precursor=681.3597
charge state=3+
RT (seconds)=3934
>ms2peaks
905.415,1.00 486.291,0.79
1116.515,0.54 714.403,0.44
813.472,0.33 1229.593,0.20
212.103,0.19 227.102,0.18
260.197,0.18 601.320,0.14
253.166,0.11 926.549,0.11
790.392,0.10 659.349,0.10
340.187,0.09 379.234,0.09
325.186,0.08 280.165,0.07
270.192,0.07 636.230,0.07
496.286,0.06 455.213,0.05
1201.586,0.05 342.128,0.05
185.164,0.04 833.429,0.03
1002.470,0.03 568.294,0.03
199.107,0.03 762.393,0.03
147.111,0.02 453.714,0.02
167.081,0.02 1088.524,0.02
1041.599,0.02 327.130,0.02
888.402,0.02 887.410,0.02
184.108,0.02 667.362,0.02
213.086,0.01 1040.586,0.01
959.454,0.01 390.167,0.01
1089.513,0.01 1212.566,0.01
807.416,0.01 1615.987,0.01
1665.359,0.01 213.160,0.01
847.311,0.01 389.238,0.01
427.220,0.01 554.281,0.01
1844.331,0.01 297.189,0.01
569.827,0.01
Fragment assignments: 147.111 y1+, 260.197 y2+, 389.238 y3+, 486.291 y4+, 601.320 y5+, 714.403 y6+, 813.472 y7+, 926.549 y8+, 1040.586 y9+, 270.192 b2+, 496.286 b4+, 659.349 b5+, 790.392 b6+, 905.415 b7+, 1002.470 b8+, 1116.515 b9+, 1229.593 b10+, 253.166 b2-NH3+, 887.410 b7-H2O+, 1212.566 b10-NH3+, 762.393 a6+, 184.108 int. PN-CO, 185.164 int. LV-CO, 199.107 int. PE-CO, 212.103 int. PN, 213.086 int. DP, 213.160 int. LV, 227.102 int. PE, 325.186 int. PNL, 327.130 int. DPN, 340.187 int. PEI, 342.128 int. DPE, 390.167 int. PEY, 455.213 int. IDPE, 636.230 int. PEYMD
Putative peptide: LRPEYMDPNLVIDPEIK (confidence 99%)
Formula: C92H148N22O28S | Backbone bonds with an ion: 14 of 16 | Protein match: Glutamate--cysteine ligase (SMACR_03225, A0A8S8ZUE6) | Organism: Sordaria macrospora | Neutral mass: 2041.057 Da

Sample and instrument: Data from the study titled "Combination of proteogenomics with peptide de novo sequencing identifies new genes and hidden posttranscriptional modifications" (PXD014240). Taxon: Sordaria macrospora. Recorded for this sample: strain: R19027 (wild type); genotype: wild type; genome: PRJNA391581; material: mycelium; time: 7 days; medium: BMM liquid medium; method: trypsin digestion, pH 8. Digestion of the proteins employed trypsin.